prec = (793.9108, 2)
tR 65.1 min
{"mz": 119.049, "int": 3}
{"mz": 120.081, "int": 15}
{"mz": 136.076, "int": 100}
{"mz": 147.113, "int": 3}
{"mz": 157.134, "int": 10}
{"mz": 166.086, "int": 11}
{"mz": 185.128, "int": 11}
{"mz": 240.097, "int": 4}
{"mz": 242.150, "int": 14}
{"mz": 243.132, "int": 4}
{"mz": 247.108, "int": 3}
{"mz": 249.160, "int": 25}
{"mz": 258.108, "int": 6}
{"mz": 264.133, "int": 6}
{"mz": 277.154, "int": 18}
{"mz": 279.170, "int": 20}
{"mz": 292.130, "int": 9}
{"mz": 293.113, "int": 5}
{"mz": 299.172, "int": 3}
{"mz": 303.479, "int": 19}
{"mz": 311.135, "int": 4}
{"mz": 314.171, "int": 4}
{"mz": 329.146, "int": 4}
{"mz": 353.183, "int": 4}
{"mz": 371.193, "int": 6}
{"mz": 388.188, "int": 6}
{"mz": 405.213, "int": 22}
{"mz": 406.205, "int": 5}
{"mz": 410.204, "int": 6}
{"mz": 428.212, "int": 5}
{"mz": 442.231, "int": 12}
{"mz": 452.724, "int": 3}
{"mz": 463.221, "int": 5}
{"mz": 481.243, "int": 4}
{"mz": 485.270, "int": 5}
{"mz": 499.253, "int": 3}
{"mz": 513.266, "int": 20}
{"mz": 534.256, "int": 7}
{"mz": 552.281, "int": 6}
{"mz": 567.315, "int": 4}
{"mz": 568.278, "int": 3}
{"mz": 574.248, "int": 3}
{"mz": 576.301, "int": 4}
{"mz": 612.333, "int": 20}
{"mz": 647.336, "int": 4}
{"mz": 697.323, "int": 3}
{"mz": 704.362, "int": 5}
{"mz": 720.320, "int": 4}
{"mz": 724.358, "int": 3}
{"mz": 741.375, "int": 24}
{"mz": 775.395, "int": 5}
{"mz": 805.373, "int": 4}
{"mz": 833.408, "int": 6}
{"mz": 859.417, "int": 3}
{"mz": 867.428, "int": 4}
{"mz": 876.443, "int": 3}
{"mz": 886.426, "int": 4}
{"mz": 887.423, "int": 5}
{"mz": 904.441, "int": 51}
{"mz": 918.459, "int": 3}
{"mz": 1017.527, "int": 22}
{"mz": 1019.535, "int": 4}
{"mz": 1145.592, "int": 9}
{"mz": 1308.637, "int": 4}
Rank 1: ALEQAVEYIQYLF (99%)
Formula: C76H111N15O22
Precursor mass error: +2.7 ppm
Intensity explained: 82%
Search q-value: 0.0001
Source protein: IP09589p (Dmel\CG14695, Q9VGV0)
Protein positions: 277-289
Neutral mass: 1585.807 Da
Stretches of unproven order: A1-L2
Annotation:
- y1, 166.086
- y2, 279.170
- b2, 185.128
- b3, 314.171
- b4, 442.231
- b5, 513.266
- b6, 612.333
- b7, 741.375
- b8, 904.441
- b9, 1017.527
- b10, 1145.592
- b11, 1308.637
- y4-H2O, 552.281
- b7-NH3, 724.358
- b8-H2O, 886.426
- b8-NH3, 887.423
- a2, 157.134
- a5, 485.270
- a8, 876.443
- int EQ-H2O, 240.097
- int IQ, 242.150
- int LE, 243.132
- int YI-CO, 249.160
- int EQ, 258.108
- int QY-CO, 264.133
- int YI, 277.154
- int QY, 292.130
- int EY, 293.113
- int QAV, 299.172
- int EQA-H2O, 311.135
- int EQA, 329.146
- int LEQ-H2O, 353.183
- int LEQ, 371.193
- int YIQ, 405.213
- int EQAV, 428.212
- int AVEY, 463.221
- int EYIQ, 534.256
- int YIQY, 568.278
- imm F, 120.081
- imm Y, 136.076

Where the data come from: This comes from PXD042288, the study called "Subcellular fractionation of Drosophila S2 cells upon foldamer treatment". Organism: Drosophila melanogaster. Sample conditions: material: cultured cells; medium: Schneider's Drosophila medium; time: 48 h. Enzymatic digestion was performed using trypsin. Data were collected with HCD fragmentation on Q Exactive HF.